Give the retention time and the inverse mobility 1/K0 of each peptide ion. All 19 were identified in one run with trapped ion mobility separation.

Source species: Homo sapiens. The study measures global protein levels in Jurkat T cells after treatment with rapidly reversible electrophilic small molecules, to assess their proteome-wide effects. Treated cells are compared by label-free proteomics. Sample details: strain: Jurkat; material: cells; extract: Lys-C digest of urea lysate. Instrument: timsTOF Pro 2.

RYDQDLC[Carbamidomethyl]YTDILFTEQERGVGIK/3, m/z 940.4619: 38.4 min, 1/K0 1.100
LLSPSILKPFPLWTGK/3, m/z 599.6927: 45.3 min, 1/K0 0.858
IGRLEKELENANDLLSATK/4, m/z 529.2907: 34.6 min, 1/K0 0.773
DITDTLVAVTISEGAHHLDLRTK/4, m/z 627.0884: 43.3 min, 1/K0 0.865
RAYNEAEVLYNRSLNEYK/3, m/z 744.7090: 29.6 min, 1/K0 0.970
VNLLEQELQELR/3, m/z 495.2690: 38.5 min, 1/K0 0.733
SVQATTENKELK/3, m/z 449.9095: 15.7 min, 1/K0 0.718
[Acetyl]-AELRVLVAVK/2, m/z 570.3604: 39.5 min, 1/K0 0.923
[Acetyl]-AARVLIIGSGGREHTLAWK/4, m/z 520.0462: 34.3 min, 1/K0 0.785
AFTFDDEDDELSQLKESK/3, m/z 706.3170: 34.5 min, 1/K0 0.916
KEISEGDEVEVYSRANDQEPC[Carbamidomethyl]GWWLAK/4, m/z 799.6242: 35.2 min, 1/K0 0.956
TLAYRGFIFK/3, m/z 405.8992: 33.9 min, 1/K0 0.729
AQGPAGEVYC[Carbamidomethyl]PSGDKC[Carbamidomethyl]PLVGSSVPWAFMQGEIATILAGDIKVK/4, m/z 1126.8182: 54.7 min, 1/K0 1.114
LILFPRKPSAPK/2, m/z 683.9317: 26.4 min, 1/K0 0.982
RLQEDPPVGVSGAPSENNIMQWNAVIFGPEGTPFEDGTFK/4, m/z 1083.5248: 43.8 min, 1/K0 0.995
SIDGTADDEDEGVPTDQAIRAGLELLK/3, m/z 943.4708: 44.8 min, 1/K0 1.007
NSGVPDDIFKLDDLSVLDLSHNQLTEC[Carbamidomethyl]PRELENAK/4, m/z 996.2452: 44.1 min, 1/K0 1.102
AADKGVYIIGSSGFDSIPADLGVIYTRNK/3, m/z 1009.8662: 43.0 min, 1/K0 1.177
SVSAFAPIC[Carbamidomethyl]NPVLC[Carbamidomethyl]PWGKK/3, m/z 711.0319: 39.9 min, 1/K0 0.897